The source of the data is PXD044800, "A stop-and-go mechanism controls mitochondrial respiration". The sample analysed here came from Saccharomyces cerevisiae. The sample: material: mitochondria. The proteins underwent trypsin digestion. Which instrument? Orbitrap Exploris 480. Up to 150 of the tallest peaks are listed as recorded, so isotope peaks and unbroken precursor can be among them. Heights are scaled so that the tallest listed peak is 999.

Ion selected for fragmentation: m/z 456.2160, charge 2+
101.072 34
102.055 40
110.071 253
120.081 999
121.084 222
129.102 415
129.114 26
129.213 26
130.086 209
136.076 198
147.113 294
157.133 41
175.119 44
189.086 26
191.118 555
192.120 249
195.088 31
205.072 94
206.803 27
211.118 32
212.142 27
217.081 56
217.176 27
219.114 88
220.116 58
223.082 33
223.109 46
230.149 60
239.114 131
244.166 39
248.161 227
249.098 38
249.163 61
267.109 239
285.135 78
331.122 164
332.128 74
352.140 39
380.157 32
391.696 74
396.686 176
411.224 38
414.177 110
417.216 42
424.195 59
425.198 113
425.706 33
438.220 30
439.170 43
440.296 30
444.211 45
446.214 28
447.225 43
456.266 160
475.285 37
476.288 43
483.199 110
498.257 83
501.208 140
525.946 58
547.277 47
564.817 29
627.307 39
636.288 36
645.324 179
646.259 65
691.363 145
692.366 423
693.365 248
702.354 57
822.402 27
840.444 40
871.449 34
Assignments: y1 +K at 147.11; y2 +T at 248.16; y3 +Y at 411.22; y4 +S at 498.26; y5 +F at 645.32; y6 2+ +H at 391.70; b2 +[Formyl]-TH at 267.11; b3 +F at 414.18; b4 +S at 501.21; y1-H2O at 129.10; y1-NH3 at 130.09; y2-H2O at 230.15; y5-H2O at 627.31; b2-H2O at 249.10; b4-H2O at 483.20; b5-H2O at 646.26; a1 at 102.06; a2 at 239.11; internal-HF at 285.14; imm(H) at 110.07; imm(F) at 120.08; imm(Y) at 136.08; imm(F) 13C at 121.08; y2 13C at 249.16
Proposed peptide: [Formyl]-THFSYTK (prob. 0.90)
Formula: C42H58N10O13 | Precursor error: -1.1 ppm | Explained intensity: 52% | Backbone bonds with an ion: 6 of 6 | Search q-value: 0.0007 | Protein: Potassium-activated aldehyde dehydrogenase, mitochondrial (ALD4, P46367) | Location: 172-178 | Measured neutral mass: 910.417 Da | Order taken from the database: none